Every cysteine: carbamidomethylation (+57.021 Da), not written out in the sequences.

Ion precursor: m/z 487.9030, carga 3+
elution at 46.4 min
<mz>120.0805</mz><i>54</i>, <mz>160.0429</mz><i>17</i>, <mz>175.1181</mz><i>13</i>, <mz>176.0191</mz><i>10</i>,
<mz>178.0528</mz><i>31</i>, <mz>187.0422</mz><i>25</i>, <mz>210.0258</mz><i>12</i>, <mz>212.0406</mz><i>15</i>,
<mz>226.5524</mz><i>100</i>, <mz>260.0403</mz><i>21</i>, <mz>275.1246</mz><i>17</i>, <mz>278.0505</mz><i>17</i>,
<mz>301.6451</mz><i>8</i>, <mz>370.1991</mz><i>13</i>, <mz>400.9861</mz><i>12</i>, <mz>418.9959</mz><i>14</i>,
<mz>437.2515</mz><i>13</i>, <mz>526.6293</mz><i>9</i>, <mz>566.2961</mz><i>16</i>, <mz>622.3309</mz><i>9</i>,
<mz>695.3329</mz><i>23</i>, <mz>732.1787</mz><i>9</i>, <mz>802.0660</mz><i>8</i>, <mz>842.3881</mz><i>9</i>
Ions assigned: 120.0805 -> Imm-F, 175.1181 -> y1, 275.1246 -> b2, 301.6451 -> b5-H2O++, 370.1991 -> b3-H2O, 437.2515 -> y3, 566.2961 -> y4, 695.3329 -> y5, 842.3881 -> y6
Best hit: HHLMTFEEYVR (confidence 99%)
PTMs: none
Elemental formula: C66H96N18O18S
Precursor mass error: +0.1 ppm
Matched intensity: 35%
Cleavages seen: 6 of 10
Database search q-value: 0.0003

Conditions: The sample derives from Fervidobacterium changbaicum. Sample conditions: strain: CBS-1; genome: CP026721. The protease here was trypsin. Acquired on Orbitrap Exploris 480.